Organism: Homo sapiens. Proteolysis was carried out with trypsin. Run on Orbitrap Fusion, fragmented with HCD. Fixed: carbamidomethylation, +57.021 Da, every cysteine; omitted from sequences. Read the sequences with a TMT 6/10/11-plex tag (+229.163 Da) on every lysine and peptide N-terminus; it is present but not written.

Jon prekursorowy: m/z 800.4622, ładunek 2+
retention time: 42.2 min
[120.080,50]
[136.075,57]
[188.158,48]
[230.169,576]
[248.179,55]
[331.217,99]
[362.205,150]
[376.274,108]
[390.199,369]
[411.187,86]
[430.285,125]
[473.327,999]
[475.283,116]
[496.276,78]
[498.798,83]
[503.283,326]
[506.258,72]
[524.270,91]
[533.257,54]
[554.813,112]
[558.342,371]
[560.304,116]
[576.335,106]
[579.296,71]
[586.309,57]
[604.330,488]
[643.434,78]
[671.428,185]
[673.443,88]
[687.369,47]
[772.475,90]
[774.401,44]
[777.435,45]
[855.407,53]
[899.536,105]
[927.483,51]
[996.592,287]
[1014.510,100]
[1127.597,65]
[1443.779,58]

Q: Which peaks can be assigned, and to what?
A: whole tag at 230.169, a1 at 362.205, y1 at 376.274, b1 at 390.199, int(PPES) at 411.187, y2 at 473.327, y7++ at 498.798, b2 at 503.283, int(PPESI) at 524.270, a3 at 576.335, b3 at 604.330, y4 at 673.443, y6 at 899.536, b6 at 927.483, y7 at 996.592, b7 at 1014.510, b8 at 1127.597

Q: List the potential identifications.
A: CLTPPESIPK, secure, 99%

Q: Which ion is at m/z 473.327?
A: m/z 473.327 represents y2, namely the last 2 residues (PK), charge 1+.

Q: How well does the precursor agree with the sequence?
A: We calculate m/z 800.4627, so the error is -0.6 ppm.

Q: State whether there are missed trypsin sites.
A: Zero missed sites.

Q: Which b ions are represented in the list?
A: b1, b2, b3, b6, b7 and b8.